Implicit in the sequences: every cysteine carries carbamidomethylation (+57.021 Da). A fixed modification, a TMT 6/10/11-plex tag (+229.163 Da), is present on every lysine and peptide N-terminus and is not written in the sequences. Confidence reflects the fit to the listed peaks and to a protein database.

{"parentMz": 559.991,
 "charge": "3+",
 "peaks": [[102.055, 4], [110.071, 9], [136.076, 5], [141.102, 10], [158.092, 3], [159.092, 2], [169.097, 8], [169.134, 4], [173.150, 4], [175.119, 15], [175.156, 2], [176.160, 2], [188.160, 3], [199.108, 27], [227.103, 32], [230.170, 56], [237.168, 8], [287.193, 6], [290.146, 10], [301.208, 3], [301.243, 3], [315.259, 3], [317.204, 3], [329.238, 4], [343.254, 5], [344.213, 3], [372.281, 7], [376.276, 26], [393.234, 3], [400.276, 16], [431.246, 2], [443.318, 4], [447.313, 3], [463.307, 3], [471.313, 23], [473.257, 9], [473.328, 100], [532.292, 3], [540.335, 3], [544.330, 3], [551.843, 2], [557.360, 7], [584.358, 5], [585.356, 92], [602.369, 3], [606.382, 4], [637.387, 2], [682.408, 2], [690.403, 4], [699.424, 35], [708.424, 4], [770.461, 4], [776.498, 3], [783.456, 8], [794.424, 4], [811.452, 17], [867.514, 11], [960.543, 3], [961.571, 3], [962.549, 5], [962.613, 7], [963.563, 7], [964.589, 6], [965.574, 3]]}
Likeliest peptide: GLANPEPAPEPK
Assignment confidence: 0.99
Intensity explained: 75%
Cleavages seen: 11 of 11
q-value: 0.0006
Protein: Protein transport protein Sec16A (SEC16A, O15027)
Residues: 2253-2264
Measured neutral mass: 1676.951 Da
Peak labels: 102.055 -> E immonium, 141.102 -> internal-PA-CO, 169.097 -> internal-PA, 199.108 -> internal-PE-CO, 227.103 -> internal-PE, 230.170 -> whole tag, 237.168 -> y2^2, 287.193 -> b1, 372.281 -> a2, 376.276 -> y1, 400.276 -> b2, 443.318 -> a3, 471.313 -> b3, 473.328 -> y2, 557.360 -> a4, 584.358 -> y3-H2O, 585.356 -> b4, 602.369 -> y3, 682.408 -> b5, 699.424 -> y4, 770.461 -> y5, 783.456 -> a6, 794.424 -> b6-NH3, 811.452 -> b6, 867.514 -> y6

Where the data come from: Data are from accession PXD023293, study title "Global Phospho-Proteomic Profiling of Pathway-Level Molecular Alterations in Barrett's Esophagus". Sample: Homo sapiens. Sample conditions: material: esophageal biopsy; multiplexed: Barrett's esophagus, paired adjacent normal and non-Barrett's control biopsies. The protein sample was treated with trypsin for digestion. Instrument of acquisition: Q Exactive HF-X. Peaks come from MaxQuant's processed lists, in which most multiply charged fragments are given as 1+.